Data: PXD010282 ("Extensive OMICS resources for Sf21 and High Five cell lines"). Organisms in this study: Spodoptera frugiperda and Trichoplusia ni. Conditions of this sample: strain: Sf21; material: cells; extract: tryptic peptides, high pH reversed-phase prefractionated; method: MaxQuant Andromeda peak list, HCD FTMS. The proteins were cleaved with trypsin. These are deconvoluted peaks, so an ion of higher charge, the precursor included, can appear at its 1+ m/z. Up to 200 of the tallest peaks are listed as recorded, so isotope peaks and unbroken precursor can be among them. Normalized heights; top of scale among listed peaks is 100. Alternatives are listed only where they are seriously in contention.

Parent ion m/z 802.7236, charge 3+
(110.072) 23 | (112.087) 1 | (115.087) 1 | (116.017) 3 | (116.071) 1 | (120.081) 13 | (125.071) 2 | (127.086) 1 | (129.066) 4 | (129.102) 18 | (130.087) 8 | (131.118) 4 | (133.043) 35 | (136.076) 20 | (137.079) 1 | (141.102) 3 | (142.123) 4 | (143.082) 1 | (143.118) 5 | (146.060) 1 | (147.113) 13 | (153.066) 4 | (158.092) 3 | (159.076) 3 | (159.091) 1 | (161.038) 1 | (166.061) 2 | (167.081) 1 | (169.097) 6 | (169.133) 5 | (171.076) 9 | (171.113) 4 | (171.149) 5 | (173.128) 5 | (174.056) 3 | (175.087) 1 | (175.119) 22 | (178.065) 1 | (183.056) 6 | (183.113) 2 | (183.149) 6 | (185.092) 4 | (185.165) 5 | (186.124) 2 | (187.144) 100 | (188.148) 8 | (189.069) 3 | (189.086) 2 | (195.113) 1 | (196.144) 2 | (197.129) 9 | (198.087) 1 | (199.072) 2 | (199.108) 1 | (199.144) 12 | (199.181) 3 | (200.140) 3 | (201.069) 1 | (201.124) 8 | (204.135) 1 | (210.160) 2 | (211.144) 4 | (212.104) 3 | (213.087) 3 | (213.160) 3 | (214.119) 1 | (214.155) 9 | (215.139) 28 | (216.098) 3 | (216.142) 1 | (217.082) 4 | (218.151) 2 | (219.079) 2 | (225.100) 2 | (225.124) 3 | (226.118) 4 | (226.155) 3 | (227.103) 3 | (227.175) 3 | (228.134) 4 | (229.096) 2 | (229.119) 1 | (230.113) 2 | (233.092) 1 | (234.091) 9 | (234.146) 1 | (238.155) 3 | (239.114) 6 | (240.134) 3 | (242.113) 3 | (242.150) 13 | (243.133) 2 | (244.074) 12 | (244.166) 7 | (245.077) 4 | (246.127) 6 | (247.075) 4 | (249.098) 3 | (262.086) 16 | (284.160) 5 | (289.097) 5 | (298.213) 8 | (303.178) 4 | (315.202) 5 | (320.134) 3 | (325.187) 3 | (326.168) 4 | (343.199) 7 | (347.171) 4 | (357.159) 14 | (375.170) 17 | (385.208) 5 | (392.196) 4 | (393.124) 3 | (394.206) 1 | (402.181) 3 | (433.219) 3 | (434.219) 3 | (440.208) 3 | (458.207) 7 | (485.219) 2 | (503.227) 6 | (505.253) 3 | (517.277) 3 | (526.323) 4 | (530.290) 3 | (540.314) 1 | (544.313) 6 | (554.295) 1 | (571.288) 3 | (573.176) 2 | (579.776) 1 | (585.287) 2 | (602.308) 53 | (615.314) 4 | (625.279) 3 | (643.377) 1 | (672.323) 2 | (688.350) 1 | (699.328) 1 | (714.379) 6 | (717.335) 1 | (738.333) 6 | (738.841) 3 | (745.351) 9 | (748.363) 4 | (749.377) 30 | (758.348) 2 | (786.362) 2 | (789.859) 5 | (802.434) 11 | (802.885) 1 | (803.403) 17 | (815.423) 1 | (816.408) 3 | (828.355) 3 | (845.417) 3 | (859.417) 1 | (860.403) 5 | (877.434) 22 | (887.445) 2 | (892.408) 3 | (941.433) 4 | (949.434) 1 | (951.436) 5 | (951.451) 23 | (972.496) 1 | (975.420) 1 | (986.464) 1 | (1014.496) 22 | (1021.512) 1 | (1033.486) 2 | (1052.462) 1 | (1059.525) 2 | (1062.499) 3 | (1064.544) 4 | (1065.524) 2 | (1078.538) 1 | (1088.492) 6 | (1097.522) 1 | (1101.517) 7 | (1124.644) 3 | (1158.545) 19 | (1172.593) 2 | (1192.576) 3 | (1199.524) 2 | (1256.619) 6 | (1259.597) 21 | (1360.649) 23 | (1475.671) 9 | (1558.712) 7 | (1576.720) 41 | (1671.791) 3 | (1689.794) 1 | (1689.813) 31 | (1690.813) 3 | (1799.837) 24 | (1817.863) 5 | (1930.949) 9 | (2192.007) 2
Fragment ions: 175.12 [y1 +R], 303.18 [y2 +Q], 434.22 [y3 +M], 505.25 [y4 +A], 602.31 [y5 +P], 749.38 [y6 +F], 877.43 [y7 +Q], 1014.50 [y8 +H], 1101.52 [y9 +S], 1158.55 [y10 +G], 579.78 [y10^2+], 1259.60 [y11 +T], 1360.65 [y12 +T], 1475.67 [y13 +D], 738.33 [y13^2+], 1576.72 [y14 +T], 1689.81 [y15 +I], 1817.86 [y16 +Q], 1930.95 [y17 +L], 2192.01 [y19 +C[+57.0215]T], 215.14 [b2 +TI], 375.17 [b3 +C[+57.0215]], 951.45 [b17^2+], 158.09 [y1-NH3], 585.29 [y5-NH3], 860.40 [y7-NH3], 1558.71 [y14-H2O], 1671.79 [y15-H2O], 1799.84 [y16-H2O], 197.13 [b2-H2O], 357.16 [b3-H2O], 458.21 [b4-H2O], 571.29 [b5-H2O], 187.14 [a2], 347.17 [a3], 141.10 [int PA-CO], 159.08 [int TG], 169.10 [int PA], 189.09 [int TD-CO], 199.07 [int TD-H2O], 214.16 [int LQ-CO], 217.08 [int TD], 225.10 [int SH], 234.09 [int C[+57.0215]T-CO], 242.15 [int LQ], 244.07 [int C[+57.0215]T-H2O], 262.09 [int C[+57.0215]T], 325.19 [int TLQ-H2O], 343.20 [int TLQ], 503.23 [int C[+57.0215]TLQ], 110.07 [imm. H], 112.09 [imm. R-NH3], 120.08 [imm. F], 133.04 [imm. C(cam)], 188.15 [a2 13C], 216.14 [b2 13C], 245.08 [int C[+57.0215]T-H2O 13C], 738.84 [y13^2+ 13C], 1690.81 [y15 13C]
Rank 1: TIC[+57.0215]TLQITDTTGSHQFPAMQR
Confidence: very high
Mods: carbamidomethylation on C3
Precursor mass error: +0.9 ppm
Order taken from the database: T1-I2